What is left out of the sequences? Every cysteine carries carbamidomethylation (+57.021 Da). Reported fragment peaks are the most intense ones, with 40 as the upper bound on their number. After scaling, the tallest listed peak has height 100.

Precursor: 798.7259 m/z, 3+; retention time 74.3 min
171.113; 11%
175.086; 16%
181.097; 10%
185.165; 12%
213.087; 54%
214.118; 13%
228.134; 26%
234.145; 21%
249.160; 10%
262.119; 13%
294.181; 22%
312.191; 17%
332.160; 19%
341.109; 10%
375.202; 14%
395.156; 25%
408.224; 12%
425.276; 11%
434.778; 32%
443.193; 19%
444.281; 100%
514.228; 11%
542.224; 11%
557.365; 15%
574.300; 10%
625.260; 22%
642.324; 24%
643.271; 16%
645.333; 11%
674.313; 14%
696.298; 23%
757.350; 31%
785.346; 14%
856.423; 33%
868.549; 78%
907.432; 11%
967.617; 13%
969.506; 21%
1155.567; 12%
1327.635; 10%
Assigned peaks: 294.181 y2+ +FK | 408.224 y3+ +N | 642.324 y5+ +SF | 757.350 y6+ +D | 856.423 y7+ +V | 969.506 y8+ +I | 1155.567 y10+ +GE | 395.156 b4+ | 542.224 b5+ +F | 643.271 b6+ +T | 785.346 b8+ +AA | 262.119 b3-H2O+ | 625.260 b6-H2O+ | 696.298 b7-H2O+ | 514.228 a5+ | 214.118 internal AAA
Assignment: [Gln->pyro-Glu]-QAPDFTAAAVLGNGEIVDSFNFK
P(correct): 99%
Chemical formula: C109H160N26O35 | Precursor error: +0.8 ppm | Share of listed intensity explained: 36% | Bonds covered: 11 of 22 | Protein: Thioredoxin peroxidase (VSAL_I2441, B6EK71) | Protein positions: 7-29

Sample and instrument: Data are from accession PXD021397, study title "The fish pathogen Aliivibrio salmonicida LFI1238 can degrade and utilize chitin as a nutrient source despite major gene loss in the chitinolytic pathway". The sample was taken from Aliivibrio salmonicida LFI1238. The sample: strain: LFI1238; medium: minimal medium with 1% beta-chitin as sole carbon source; time: mid-exponential phase. Digestion was done with trypsin. How were the spectra acquired? On Q Exactive, using HCD.